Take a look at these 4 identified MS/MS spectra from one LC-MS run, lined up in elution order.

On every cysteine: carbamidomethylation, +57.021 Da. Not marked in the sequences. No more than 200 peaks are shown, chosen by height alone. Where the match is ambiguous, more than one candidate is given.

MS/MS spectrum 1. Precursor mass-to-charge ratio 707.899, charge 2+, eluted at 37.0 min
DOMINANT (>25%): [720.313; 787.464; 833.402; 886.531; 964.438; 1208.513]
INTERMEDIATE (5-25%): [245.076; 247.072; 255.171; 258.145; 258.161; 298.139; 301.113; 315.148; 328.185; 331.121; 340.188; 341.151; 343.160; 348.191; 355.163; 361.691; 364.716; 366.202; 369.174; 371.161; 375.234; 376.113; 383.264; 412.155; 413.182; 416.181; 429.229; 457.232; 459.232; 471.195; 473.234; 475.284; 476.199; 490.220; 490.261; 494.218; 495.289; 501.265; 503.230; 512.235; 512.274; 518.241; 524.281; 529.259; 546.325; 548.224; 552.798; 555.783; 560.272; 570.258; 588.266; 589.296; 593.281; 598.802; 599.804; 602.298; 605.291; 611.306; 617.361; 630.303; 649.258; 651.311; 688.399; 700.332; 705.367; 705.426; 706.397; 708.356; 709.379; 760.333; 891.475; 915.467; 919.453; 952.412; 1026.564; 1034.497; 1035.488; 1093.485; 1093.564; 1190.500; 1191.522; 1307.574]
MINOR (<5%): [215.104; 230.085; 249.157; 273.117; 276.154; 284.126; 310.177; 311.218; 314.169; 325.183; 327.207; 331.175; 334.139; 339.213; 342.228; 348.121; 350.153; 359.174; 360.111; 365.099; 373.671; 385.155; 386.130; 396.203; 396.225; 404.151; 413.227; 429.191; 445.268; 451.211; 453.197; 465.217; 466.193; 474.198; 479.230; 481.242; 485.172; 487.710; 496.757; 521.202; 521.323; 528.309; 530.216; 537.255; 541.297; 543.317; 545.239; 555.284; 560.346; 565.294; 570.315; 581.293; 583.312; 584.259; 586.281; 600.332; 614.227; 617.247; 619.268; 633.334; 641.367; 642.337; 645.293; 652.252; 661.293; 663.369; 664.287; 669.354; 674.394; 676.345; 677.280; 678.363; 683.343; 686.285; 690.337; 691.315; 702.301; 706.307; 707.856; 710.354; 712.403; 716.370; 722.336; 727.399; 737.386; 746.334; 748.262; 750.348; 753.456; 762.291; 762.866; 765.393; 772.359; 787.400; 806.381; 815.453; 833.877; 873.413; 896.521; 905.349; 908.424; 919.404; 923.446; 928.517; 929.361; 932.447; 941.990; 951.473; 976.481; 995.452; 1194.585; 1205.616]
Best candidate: SVDNIVVAAATVQK (99%)
Share of listed intensity explained: 14%
Cleavages seen: 7 of 13
Assignments: 258.15 is y2-17, 284.13 is b3-18, 416.18 is b4, 475.28 is y4, 501.27 is a5, 512.24 is b5-17, 528.31 is y5-18, 529.26 is b5, 546.33 is y5, 600.33 is y6-17, 611.31 is b6-17, 617.36 is y6, 688.40 is y7, 727.40 is b7, 787.46 is y8, 886.53 is y9

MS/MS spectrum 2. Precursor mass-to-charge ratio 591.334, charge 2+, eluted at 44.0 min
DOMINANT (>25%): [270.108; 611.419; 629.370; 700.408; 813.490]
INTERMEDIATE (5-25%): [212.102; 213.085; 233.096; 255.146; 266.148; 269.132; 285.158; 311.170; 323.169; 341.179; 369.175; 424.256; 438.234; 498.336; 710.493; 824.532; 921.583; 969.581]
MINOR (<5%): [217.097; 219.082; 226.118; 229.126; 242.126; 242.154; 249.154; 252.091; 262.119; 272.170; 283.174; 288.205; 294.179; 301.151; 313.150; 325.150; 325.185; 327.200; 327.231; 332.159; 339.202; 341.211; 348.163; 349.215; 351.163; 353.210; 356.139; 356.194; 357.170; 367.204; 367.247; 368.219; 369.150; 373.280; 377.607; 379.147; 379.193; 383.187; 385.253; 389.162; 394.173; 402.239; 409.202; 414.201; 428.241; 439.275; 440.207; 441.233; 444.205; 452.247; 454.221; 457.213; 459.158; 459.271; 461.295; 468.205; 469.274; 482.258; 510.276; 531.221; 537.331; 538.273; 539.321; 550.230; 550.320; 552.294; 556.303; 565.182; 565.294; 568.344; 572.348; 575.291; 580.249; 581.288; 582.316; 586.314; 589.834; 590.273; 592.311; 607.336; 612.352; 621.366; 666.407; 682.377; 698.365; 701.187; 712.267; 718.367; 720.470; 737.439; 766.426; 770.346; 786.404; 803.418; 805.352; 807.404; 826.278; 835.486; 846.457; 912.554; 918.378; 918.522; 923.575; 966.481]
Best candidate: (+26.02)-DAGVIAGLNVAR (85%)
Share of listed intensity explained: 45%
Cleavages seen: 6 of 11
Assignments: 213.09 is b2, 229.13 is y2-17, 270.11 is b3, 327.20 is internal LNV, 341.18 is a4, 351.16 is b4-18, 356.19 is internal AGLN, 369.18 is b4, 482.26 is b5, 572.35 is y5, 629.37 is y6, 700.41 is y7, 813.49 is y8, 912.55 is y9, 969.58 is y10

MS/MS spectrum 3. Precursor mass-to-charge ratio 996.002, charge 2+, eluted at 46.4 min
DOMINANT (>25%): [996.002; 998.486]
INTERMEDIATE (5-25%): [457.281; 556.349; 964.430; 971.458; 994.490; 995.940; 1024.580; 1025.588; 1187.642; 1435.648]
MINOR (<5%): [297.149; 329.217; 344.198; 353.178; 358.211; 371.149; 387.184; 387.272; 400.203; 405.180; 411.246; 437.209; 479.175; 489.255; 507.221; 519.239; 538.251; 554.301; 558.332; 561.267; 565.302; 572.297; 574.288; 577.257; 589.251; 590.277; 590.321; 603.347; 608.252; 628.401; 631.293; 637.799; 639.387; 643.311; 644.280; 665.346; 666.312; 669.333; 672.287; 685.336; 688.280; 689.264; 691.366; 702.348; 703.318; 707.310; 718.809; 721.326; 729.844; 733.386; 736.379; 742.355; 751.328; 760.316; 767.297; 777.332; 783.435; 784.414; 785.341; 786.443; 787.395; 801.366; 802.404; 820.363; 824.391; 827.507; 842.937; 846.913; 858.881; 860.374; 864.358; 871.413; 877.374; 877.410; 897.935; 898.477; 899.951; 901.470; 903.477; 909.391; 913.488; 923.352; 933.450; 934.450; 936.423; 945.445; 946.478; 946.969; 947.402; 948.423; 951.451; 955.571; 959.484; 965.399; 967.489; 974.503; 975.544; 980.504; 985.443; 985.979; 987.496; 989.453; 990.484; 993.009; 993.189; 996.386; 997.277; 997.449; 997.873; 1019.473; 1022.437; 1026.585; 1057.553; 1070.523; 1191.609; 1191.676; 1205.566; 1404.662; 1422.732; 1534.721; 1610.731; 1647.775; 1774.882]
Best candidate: VPFIVTEN(+0.98)GVSDETDVIR (99%)
Share of listed intensity explained: 36%
Cleavages seen: 10 of 17
Assignments: 344.20 is b3, 387.27 is y3, 457.28 is b4, 556.35 is b5, 603.35 is y5, 639.39 is b6-18, 786.44 is b7, 897.94 is y16^2+, 901.47 is b8, 934.45 is y8, 946.48 is y17^2+, 987.50 is prec-17^2+, 996.00 is prec^2+, 1057.55 is b10, 1205.57 is y11, 1435.65 is y13, 1534.72 is y14

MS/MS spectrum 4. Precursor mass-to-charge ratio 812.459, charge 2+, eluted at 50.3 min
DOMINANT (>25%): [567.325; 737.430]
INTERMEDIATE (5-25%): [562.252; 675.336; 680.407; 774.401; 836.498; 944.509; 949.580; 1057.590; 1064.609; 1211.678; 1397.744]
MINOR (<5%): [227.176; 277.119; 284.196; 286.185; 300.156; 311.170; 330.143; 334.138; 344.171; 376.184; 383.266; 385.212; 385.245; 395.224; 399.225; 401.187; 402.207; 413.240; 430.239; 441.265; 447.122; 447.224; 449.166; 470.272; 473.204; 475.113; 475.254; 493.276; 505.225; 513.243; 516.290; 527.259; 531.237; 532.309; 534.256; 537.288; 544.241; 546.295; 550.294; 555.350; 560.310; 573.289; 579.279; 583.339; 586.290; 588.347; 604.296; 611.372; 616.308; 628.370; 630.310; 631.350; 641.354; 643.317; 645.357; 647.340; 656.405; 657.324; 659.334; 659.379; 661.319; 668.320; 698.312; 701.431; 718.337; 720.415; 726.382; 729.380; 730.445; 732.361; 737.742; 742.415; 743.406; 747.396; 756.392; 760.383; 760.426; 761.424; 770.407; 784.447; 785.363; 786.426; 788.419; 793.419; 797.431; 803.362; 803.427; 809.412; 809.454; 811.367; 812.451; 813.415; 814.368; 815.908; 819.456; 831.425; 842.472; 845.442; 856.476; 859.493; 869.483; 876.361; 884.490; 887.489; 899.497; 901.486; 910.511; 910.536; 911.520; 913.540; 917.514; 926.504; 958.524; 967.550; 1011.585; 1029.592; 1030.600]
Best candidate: LLGEFDLVGIPPSPR(+14.02) (85%)
Share of listed intensity explained: 72%
Cleavages seen: 11 of 14
Assignments: 227.18 is b2, 277.12 is internal EF, 284.20 is b3, 286.19 is y2, 300.16 is internal LGE, 334.14 is internal GEF, 376.18 is internal FDL, 383.27 is internal LVGI, 385.25 is a4, 395.22 is b4-18, 413.24 is b4, 447.22 is internal LGEF, 449.17 is internal GEFD, 470.27 is y4, 475.25 is internal FDLV, 505.23 is internal EFDL, 532.31 is a5, 550.29 is y5-17, 560.31 is b5, 567.33 is y5, 647.34 is a6, 657.32 is b6-18, 675.34 is b6, 680.41 is y6, 737.43 is y7, 747.40 is y14-17^2+, 760.43 is a7, 770.41 is b7-18, 788.42 is b7, 836.50 is y8, 859.49 is a8, 869.48 is b8-18, 887.49 is b8, 926.50 is b9-18, 944.51 is b9, 949.58 is y9, 1029.59 is a10, 1030.60 is a10 13C, 1057.59 is b10, 1064.61 is y10, 1211.68 is y11, 1397.74 is y13

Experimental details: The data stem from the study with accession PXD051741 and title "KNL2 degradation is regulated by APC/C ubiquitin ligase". Source organism: Arabidopsis thaliana. Recorded for this sample: extract: IgG bead affinity purification, in-gel tryptic digest. Digestion: trypsin. MS instrument: maXis.